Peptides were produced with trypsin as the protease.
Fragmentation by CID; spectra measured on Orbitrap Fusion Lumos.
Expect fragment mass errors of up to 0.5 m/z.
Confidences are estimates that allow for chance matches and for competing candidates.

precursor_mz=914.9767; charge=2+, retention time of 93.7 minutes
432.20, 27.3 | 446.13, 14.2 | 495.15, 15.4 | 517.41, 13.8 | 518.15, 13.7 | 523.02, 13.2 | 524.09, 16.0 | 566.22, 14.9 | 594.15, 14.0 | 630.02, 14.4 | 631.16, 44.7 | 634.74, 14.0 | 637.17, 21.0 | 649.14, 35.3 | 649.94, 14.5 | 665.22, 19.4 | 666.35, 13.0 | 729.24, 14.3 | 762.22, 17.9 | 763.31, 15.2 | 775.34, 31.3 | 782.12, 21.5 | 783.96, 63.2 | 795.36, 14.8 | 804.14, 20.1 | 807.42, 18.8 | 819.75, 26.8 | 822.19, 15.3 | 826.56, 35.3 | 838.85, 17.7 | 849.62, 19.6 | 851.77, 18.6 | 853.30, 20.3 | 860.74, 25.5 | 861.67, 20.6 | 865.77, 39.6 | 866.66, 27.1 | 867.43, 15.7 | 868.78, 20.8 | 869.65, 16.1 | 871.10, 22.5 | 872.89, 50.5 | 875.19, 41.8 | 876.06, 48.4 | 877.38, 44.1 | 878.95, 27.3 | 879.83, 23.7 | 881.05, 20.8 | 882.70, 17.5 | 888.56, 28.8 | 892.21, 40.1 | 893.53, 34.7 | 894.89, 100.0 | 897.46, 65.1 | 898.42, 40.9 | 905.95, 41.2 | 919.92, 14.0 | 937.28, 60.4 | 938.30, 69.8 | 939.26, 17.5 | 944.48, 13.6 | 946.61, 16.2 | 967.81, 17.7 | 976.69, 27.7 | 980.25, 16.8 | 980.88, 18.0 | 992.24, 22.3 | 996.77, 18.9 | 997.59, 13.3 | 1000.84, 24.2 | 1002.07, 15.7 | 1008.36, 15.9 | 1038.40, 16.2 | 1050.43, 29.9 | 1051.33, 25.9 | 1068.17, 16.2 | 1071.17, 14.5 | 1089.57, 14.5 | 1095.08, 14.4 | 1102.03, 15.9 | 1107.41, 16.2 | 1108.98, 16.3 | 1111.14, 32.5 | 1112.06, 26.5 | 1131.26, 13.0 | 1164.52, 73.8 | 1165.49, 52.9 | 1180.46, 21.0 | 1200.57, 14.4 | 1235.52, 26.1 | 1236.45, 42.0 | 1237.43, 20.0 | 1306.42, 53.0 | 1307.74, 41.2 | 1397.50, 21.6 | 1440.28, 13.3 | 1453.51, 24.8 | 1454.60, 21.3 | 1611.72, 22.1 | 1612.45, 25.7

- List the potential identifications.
  YVLFAANIDDFQTIAK
Estimated confidence: 99%

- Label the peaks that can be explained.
  432.20 is y4+, 495.15 is a4+, 523.02 is b4+, 566.22 is a5+, 594.15 is b5+, 637.17 is a6+, 665.22 is b6+, 762.22 is b7-NH3+, 783.96 is y14++, 822.19 is y7+, 892.21 is b8+, 905.95 is parent-H2O++, 937.28 is y8+, 1050.43 is y9+, 1164.52 is y10+, 1165.49 is y10+ isotope, 1235.52 is y11+, 1306.42 is y12+, 1397.50 is b12+, 1453.51 is y13+, 1454.60 is y13+ isotope, 1611.72 is b14+

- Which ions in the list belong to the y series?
  y4, y7, y8, y9, y10, y11, y12, y13 and y14.